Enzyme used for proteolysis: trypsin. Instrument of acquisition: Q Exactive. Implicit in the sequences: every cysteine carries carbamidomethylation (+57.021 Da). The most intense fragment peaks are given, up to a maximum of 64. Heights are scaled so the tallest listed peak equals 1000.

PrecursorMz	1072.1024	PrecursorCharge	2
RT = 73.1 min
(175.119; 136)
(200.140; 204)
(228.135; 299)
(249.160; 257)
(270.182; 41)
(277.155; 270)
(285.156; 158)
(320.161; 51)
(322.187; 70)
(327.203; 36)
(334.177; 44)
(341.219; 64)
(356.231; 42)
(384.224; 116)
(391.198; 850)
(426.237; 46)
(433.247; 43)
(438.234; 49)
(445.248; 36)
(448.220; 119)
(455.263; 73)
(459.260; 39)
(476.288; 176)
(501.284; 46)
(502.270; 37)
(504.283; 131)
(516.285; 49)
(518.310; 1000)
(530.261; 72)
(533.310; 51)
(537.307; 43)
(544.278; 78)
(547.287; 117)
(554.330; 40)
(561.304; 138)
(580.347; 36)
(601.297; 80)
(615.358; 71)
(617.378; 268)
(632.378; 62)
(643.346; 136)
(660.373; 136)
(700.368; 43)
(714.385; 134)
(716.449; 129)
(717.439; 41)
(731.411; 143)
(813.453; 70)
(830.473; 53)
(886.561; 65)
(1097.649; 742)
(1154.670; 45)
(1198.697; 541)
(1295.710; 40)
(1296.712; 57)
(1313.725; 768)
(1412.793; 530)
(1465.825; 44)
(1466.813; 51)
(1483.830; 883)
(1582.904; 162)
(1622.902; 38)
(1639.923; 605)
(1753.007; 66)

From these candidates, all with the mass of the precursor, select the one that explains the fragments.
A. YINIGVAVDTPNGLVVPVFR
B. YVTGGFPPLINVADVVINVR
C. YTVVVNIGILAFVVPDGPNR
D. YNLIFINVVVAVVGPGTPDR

The answer is YINIGVAVDTPNGLVVPVFR, option A.

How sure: 99%
Labelled peaks: 175.119 is y1, 200.140 is int(IN-28), 228.135 is int(IN), 249.160 is a2, 270.182 is int(IGV), 277.155 is b2, 285.156 is int(NIG), 322.187 is y2, 327.203 is int(GVAV), 341.219 is int(INI), 384.224 is int(NIGV), 391.198 is b3, 476.288 is a4, 501.284 is y4-17, 504.283 is b4, 518.310 is y4, 533.310 is a5, 544.278 is b5-17, 561.304 is b5, 580.347 is int(PNGLVV), 617.378 is y5, 632.378 is a6, 643.346 is b6-17, 660.373 is b6, 714.385 is b7-17, 716.449 is y6, 731.411 is b7, 813.453 is b8-17, 830.473 is b8, 886.561 is y8, 1097.649 is y10, 1198.697 is y11, 1295.710 is y12-18, 1296.712 is y12-18 isotope, 1313.725 is y12, 1412.793 is y13, 1465.825 is y14-18, 1466.813 is y14-17, 1483.830 is y14, 1582.904 is y15, 1622.902 is y16-17, 1639.923 is y16, 1753.007 is y17